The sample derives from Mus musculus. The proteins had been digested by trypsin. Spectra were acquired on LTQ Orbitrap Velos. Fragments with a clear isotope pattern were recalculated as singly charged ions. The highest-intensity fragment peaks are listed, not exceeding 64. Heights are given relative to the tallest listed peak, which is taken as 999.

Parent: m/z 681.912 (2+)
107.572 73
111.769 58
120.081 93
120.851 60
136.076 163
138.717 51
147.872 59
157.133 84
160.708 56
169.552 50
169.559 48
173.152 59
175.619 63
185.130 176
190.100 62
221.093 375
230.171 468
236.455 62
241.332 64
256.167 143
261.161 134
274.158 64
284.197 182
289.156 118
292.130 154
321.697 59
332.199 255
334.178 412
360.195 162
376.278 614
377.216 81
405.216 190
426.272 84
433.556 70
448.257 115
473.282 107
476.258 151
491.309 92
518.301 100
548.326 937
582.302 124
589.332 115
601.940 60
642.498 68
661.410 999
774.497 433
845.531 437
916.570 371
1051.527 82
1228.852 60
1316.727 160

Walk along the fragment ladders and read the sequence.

The precursor ion (m/z 681.912, charge 2+) has a neutral mass of 1361.809 Da.

Beginning at water plus a proton (19.018), read the y ions from the C-terminus:
y1 376.278: +357.260 = K(+229.16)
y2 491.309: +115.031 = D
y3 548.326: +57.017 = G
y4 661.410: +113.084 = L/I
y5 774.497: +113.087 = L/I
y6 845.531: +71.034 = A
y7 916.570: +71.039 = A
From the last y ion to the whole peptide (MH+): 446.25 = a gap, not read here

b series read N-terminus first; origin at a proton (1.007):
b2 221.093: +220.086 = perhaps G + Y (order unknown)
b3 334.178: +113.085 = L/I
b5 518.301: +184.123 = perhaps A + L/I (order unknown)
b6 589.332: +71.031 = A

The complement of y 916.570 lies 113.08 from b 334.178: L/I

From these steps alone: [gap 220.086]LLAALLGDK[TMT6plex]. I and L are not distinguished.

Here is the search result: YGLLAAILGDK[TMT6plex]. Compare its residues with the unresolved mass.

220.086 Da is YG, whose residues add up to 220.085.
Total: 1361.812 Da calculated, 1361.809 Da from the precursor.

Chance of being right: 99%
Ions assigned:
136.076,Imm-Y
157.133,internal-LA-28
185.130,internal-LA
221.093,b2
230.171,whole tag
256.167,internal-LAA
284.197,internal-GLL
334.178,b3
376.278,y1
491.309,y2
518.301,b5
548.326,y3
589.332,b6
661.410,y4
774.497,y5
845.531,y6
916.570,y7